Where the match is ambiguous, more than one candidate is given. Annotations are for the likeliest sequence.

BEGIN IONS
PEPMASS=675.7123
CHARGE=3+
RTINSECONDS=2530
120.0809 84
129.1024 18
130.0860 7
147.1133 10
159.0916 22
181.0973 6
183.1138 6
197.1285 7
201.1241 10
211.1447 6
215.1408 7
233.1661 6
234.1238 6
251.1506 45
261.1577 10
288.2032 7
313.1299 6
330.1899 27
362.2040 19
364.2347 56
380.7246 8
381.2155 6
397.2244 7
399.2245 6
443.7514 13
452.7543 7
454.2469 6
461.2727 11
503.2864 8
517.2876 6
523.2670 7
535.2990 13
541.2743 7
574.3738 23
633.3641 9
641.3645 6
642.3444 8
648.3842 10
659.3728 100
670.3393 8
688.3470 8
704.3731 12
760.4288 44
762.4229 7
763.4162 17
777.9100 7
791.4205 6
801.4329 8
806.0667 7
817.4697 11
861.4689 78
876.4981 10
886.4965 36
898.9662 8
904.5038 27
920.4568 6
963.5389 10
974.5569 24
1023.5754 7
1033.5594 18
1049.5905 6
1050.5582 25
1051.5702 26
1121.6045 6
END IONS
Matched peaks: 147.1133 = y1+, 261.1577 = y2+, 362.2040 = y3+, 461.2727 = y4+, 659.3728 = y6+, 330.1899 = y6++, 760.4288 = y7+, 861.4689 = y8+, 974.5569 = y9+, 1121.6045 = y10+, 251.1506 = b2+, 364.2347 = b3+, 574.3738 = b5+, 380.7246 = b6++, 817.4697 = b7+, 904.5038 = b8+, 452.7543 = b8++, 1051.5702 = b9+, 633.3641 = b11++, 129.1024 = y1-H2O+, 130.0860 = y1-NH3+, 641.3645 = y6-H2O+, 642.3444 = y6-NH3+, 886.4965 = b8-H2O+, 443.7514 = b8-H2O++, 1033.5594 = b9-H2O+, 517.2876 = b9-H2O++, 1023.5754 = a9+, 183.1138 = internal-TV-H2O, 197.1285 = internal-IT-H2O, 201.1241 = internal-TV, 211.1447 = internal-IP, 215.1408 = internal-IT, 397.2244 = internal-PIW, 399.2245 = internal-TPTV, 454.2469 = internal-PIWG, 541.2743 = internal-PIWGS, 688.3470 = internal-PIWGSF, 120.0809 = imm. F, 159.0916 = imm. W
Possible identities: {"LHIPIWGSFITTPTVTNK": "99%"}
Theoretical neutral mass: 2024.1095 Da
Mass error: +2.7 ppm
Share of listed intensity explained: 80%
Protein: Beta-galactosidase (Celly_0405, F0RIB4)
Organism: Cellulophaga lytica
Order not shown by the fragments: L1-H2, P4-I5, P13-T14

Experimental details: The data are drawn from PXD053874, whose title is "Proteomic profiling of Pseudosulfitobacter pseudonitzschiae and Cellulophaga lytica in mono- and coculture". Species in the dataset: Cellulophaga lytica and Pseudosulfitobacter pseudonitzschiae. Sample conditions: material: cells from agar colonies; medium: RMAR agar (1.2% agar). Digestion was done with trypsin. Precursors were fragmented using HCD; instrument: Orbitrap Exploris 480.